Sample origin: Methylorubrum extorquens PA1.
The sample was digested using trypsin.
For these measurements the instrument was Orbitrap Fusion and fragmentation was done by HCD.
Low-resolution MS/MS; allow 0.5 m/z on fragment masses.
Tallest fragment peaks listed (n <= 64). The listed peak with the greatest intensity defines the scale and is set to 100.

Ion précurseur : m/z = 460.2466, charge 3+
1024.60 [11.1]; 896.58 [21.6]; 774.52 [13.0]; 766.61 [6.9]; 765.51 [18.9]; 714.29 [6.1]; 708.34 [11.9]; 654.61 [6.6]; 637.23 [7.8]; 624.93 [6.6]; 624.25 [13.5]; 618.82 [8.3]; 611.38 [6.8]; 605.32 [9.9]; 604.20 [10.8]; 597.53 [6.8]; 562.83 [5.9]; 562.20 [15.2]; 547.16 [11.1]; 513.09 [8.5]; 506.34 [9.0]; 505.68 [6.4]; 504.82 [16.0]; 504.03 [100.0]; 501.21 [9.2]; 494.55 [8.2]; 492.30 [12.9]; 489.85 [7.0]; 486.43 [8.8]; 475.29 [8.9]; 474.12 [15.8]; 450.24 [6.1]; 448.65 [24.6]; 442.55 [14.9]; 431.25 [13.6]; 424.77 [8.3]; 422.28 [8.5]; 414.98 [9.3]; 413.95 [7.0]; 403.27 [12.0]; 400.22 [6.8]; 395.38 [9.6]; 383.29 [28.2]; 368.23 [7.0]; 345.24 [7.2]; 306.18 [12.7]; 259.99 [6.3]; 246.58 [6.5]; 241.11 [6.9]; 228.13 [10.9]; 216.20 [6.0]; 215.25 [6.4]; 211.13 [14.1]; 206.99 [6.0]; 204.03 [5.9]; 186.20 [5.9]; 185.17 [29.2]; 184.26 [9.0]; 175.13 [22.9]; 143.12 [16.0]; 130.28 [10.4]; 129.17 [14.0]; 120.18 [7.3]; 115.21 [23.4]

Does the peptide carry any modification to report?
No, none to report.

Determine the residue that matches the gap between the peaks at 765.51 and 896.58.
The two peaks differ by 131.07; this matches methionine (M), residue mass 131.04.

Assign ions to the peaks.
175.13 -> y1 +R | 403.27 -> y3 +ID | 474.12 -> y4 +A | 611.38 -> y5 +H | 306.18 -> y5^2 | 708.34 -> y6 +P | 765.51 -> y7 +G | 383.29 -> y7^2 | 896.58 -> y8 +M | 448.65 -> y8^2 | 1024.60 -> y9 +Q | 513.09 -> y9^2 | 562.20 -> y10^2 +V | 618.82 -> y11^2 +L | 654.61 -> y12^2 +A | 143.12 -> b2 +AA | 504.03 -> y9-H2O^2 | 115.21 -> a2 | 228.13 -> a3 | 766.61 -> y7 13C

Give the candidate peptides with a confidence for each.
1. AALVQMGPHAIDR	0.99

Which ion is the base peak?
m/z 504.03 is assigned as y9-H2O^2, that is, the last 9 residues (QMGPHAIDR), charge 2+ after loss of water.

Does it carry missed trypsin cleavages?
No missed cleavages.

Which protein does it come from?
Chorismate synthase (aroC, A9W6U7), residues 159 to 171.